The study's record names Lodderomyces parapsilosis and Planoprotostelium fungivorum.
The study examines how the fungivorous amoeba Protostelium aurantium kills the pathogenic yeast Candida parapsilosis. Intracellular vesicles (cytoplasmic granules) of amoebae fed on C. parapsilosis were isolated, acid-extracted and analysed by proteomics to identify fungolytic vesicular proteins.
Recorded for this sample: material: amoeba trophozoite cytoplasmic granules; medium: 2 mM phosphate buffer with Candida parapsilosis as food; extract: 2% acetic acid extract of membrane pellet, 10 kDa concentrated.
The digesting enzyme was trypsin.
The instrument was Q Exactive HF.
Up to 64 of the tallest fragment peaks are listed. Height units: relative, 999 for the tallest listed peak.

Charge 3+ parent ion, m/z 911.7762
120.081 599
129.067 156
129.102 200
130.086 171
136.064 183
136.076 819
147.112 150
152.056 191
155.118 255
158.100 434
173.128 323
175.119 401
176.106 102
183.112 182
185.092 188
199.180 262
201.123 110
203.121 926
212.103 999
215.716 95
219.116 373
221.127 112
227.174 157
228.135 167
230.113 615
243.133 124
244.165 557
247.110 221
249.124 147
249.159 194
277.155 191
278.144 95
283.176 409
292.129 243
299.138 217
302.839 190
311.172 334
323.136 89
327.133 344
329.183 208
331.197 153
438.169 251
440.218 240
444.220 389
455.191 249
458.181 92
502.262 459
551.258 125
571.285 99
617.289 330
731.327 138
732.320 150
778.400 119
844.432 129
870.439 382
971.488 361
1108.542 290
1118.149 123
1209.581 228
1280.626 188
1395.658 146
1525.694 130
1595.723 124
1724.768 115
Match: GATVQYYLIEAEDATHTGQQIGPDR
P(correct): 99%
PTMs: none; Chemical formula: C118H181N33O42; Monoisotopic mass: 2732.3042 Da; Cleavages seen: 13 of 24; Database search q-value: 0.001
What each peak is: 129.067 is b2, 136.076 is imm. Y, 175.119 is y1, 212.103 is b3-H2O, 230.113 is b3, 311.172 is b4-H2O, 329.183 is b4, 440.218 is b5-NH3, 444.220 is y4, 455.191 is internal QYY, 870.439 is y8, 971.488 is y9, 1108.542 is y10, 1209.581 is y11, 1280.626 is y12, 1395.658 is y13, 1595.723 is y15, 1724.768 is y16